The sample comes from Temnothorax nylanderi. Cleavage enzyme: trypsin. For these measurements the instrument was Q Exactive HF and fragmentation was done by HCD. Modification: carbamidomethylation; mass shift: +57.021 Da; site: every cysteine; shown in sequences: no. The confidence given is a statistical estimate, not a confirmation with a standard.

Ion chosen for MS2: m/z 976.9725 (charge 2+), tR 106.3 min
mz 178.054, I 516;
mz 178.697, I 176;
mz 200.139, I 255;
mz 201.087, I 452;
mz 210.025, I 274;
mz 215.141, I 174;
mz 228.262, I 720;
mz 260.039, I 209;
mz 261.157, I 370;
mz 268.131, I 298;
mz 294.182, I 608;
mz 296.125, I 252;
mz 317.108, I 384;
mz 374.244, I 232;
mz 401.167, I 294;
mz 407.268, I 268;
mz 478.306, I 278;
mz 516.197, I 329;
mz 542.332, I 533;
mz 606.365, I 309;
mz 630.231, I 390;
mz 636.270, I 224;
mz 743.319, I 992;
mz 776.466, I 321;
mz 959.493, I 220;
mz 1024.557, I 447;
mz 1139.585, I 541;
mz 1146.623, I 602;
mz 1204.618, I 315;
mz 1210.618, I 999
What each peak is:
  294.182 y(2) +FK
  407.268 y(3) +I
  478.306 y(4) +A
  606.365 y(5) +Q
  776.466 y(7) +GL
  1024.557 y(9) +TM[Oxidation]
  1139.585 y(10) +D
  1210.618 y(11) +A
  401.167 b(4)
  516.197 b(5) +D
  630.231 b(6) +N
  743.319 b(7) +I
  1146.623 y(11)-CH4SO
  296.125 b(3)-H2O
  317.108 int(SDN)
Possible sequences:
1. [Gln->pyro-Glu]-QTTSDNIADTM[Oxidation]GLQAIFK (confident)
Modified residues: cyclisation to pyroglutamate on the N-terminus and oxidation on M11 | Molecular formula: C83H133N21O31S | Monoisotopic mass: 1951.9197 Da | Precursor error: +5.5 ppm | Share of listed intensity explained: 59% | Backbone bonds with an ion: 11 of 17